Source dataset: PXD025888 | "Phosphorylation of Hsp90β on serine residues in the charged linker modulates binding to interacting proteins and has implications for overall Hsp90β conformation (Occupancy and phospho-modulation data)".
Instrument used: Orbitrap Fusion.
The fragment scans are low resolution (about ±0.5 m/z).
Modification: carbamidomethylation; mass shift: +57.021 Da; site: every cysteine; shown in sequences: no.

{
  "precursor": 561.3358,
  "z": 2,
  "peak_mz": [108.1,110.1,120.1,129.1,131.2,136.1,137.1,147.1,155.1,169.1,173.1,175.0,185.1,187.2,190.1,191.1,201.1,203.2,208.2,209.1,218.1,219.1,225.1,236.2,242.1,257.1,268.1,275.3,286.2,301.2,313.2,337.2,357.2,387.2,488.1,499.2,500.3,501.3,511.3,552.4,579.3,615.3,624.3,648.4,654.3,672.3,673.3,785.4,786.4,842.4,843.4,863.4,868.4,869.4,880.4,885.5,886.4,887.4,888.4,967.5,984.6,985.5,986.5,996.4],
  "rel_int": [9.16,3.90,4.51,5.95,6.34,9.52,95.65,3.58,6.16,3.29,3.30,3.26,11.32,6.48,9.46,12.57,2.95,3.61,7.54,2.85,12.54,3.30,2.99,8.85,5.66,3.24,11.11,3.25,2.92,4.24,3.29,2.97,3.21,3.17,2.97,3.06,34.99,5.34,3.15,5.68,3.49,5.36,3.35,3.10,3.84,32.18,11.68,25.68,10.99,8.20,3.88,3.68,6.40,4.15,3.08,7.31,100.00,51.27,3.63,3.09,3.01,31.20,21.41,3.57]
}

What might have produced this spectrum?
K(+8.01)VTLGDTLTR(+10.01) 0.99

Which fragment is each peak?
886.4	y8
887.4	y8 iso1
500.3	y4
672.3	y6
985.5	y9
785.4	y7
986.5	y9 iso1
218.1	b2-H2O
673.3	y6 iso1
185.1	y1
268.1	y2-H2O
786.4	y7 iso1
236.2	b2
208.2	a2
868.4	y8-H2O
552.4	precursor-H2O++
615.3	y5
501.3	y4 iso1
654.3	y6-H2O
967.5	y9-H2O
337.2	b3
286.2	y2

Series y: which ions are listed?
y1, y2, y4, y5, y6, y7, y8 and y9.

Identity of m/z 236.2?
m/z 236.2 is assigned as b2, that is, the first 2 residues (KV), charge 1+.

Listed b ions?
b2 and b3.

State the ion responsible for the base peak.
m/z 886.4, ion y8, the last 8 residues (TLGDTLTR), charge 1+.